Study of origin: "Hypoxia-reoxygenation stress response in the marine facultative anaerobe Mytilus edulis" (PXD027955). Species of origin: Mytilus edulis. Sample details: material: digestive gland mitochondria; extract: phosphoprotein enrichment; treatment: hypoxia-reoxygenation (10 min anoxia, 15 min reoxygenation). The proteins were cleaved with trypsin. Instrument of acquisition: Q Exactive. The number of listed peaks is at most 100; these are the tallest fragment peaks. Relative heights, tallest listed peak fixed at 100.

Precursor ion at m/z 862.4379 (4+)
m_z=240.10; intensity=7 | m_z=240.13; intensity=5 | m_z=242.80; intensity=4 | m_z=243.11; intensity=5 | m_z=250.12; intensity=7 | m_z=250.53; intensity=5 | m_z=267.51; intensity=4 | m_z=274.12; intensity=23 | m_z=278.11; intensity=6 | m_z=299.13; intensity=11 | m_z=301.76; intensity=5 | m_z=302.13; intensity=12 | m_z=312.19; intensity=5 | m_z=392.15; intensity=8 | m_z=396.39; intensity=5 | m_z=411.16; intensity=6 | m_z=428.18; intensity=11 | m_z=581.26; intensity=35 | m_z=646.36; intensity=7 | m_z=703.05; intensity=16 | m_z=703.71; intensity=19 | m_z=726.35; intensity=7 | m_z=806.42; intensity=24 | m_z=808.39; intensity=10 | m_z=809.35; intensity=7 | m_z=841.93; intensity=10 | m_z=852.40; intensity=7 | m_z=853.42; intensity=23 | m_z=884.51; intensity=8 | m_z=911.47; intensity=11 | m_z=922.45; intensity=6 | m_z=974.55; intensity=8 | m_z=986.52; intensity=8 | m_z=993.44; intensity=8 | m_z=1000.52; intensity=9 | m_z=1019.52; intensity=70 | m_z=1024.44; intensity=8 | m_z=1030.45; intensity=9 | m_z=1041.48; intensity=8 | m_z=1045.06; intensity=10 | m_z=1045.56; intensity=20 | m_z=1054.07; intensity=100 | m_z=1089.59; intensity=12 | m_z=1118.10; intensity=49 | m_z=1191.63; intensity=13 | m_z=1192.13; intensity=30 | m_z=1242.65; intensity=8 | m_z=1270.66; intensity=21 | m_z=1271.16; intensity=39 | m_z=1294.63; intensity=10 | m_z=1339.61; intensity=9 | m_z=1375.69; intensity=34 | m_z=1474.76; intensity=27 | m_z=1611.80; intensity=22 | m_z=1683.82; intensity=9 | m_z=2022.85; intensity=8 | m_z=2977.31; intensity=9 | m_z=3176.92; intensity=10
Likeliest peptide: NTTEALNYGTFGAPTIIAHVNNKPELVFGSDR 90%
Elemental formula: C153H236N42O49
Mass error: -1.2 ppm
Share of listed intensity explained: 67%
Cleavages seen: 12 of 31
Measured neutral mass: 3445.722 Da
Residues whose order the peaks leave open: N1-Y8, G9-T10, P14-I17, N21-K23, E25-V27, F28-R32
Matched peaks: y19^2 = 1054.07, y9 = 1019.52, y21^2 = 1118.10, y24^2 13C = 1271.16, y5 = 581.26, y12 = 1375.69, y22^2 13C = 1192.13, y13 = 1474.76, y14^2 = 806.42, y14 = 1611.80, y24^2 = 1270.66, y19-NH3^2 = 1045.56, y19^3 = 703.05, y22^2 = 1191.63, internal TEA = 302.13, y20^2 = 1089.59, b4-H2O = 428.18, b3-H2O = 299.13, y15^2 = 841.93, y19-H2O^2 = 1045.06, b7-H2O = 726.35, internal NY-CO = 250.12, y8 = 922.45, internal NY = 278.11, internal PTI = 312.19